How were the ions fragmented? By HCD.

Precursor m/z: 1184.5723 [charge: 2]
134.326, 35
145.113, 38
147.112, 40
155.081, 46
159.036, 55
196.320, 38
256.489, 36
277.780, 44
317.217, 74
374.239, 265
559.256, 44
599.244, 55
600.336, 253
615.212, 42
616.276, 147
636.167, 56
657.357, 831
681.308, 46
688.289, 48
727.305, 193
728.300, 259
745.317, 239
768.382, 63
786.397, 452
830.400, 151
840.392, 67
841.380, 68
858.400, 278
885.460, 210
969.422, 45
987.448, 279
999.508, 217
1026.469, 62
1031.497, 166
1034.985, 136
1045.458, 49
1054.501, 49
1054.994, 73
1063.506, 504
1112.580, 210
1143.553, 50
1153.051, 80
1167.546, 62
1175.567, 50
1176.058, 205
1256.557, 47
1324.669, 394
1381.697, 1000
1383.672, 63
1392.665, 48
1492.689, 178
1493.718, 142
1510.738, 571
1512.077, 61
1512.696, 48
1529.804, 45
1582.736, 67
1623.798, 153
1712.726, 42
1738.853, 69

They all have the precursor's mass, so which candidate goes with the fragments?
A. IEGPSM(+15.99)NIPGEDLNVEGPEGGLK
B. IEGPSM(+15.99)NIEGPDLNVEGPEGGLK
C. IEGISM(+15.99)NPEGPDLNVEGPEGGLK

B fits best. Count of matched b and y ions: 17 for A, 20 for B and 18 for C.

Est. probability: 0.99
Peak annotations: 147.112 y1 | 155.081 internal GP | 317.217 y3 | 374.239 y4 | 559.256 internal PSM(+15.99)NI | 600.336 y6 | 657.357 y7 | 727.305 b7-H2O | 728.300 b7-NH3 | 745.317 b7 | 768.382 y8-H2O | 786.397 y8 | 830.400 a8 | 840.392 b8-H2O | 841.380 b8-NH3 | 858.400 b8 | 885.460 y9 | 969.422 b9-H2O | 987.448 b9 | 999.508 y10 | 1026.469 b10-H2O | 1034.985 y20²⁺ | 1054.501 y21-H2O²⁺ | 1054.994 y21-NH3²⁺ | 1063.506 y21²⁺ | 1112.580 y11 | 1175.567 precursor-H2O²⁺ | 1176.058 precursor-NH3²⁺ | 1256.557 b12 | 1324.669 y13 | 1381.697 y14 | 1493.718 y15-NH3 | 1510.738 y15 | 1582.736 b15 | 1623.798 y16